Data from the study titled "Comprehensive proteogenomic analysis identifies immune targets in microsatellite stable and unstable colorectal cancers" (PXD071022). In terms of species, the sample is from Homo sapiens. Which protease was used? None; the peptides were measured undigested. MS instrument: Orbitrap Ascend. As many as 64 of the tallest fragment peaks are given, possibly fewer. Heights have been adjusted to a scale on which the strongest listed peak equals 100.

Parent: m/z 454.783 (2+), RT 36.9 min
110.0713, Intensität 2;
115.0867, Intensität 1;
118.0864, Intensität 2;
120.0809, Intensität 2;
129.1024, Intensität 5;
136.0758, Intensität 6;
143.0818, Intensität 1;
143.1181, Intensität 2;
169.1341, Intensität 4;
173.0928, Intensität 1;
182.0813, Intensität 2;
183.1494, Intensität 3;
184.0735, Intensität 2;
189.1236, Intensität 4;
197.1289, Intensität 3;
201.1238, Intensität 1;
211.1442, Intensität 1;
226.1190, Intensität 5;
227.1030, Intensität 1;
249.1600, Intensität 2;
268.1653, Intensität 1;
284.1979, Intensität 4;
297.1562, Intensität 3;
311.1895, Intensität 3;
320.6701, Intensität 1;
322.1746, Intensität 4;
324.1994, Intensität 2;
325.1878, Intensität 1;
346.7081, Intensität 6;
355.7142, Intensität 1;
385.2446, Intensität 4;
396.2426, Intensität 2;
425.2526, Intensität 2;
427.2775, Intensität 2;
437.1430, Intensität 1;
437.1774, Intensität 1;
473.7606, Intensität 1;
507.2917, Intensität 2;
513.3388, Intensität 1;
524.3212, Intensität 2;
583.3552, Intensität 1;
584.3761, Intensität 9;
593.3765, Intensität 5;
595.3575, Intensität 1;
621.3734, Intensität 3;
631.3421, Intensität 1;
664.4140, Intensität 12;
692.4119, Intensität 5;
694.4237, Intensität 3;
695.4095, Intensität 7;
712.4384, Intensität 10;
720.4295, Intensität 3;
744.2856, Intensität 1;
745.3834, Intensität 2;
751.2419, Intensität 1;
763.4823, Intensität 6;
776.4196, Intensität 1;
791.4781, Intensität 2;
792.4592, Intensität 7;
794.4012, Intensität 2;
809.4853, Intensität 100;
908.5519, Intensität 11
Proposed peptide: VPQAKPVAV (high)
Theoretical neutral mass: 907.5491 Da | Residues the ladder does not order: none
What each peak is:
y1: 118.0864
y2: 189.1236
y4: 385.2446
y5: 513.3388
y6: 584.3761
y7: 712.4384
y8: 809.4853
b2: 197.1289
b3: 325.1878
b5: 524.3212
b6: 621.3734
b6++: 311.1895
b8: 791.4781
b8++: 396.2426
y7-NH3: 695.4095
y8-NH3: 792.4592
b5-NH3: 507.2917
a2: 169.1341
a6: 593.3765
a8: 763.4823
precursor: 908.5519
int. PQ: 226.1190
int. PVA: 268.1653
int. PQA: 297.1562
int. PQAK: 425.2526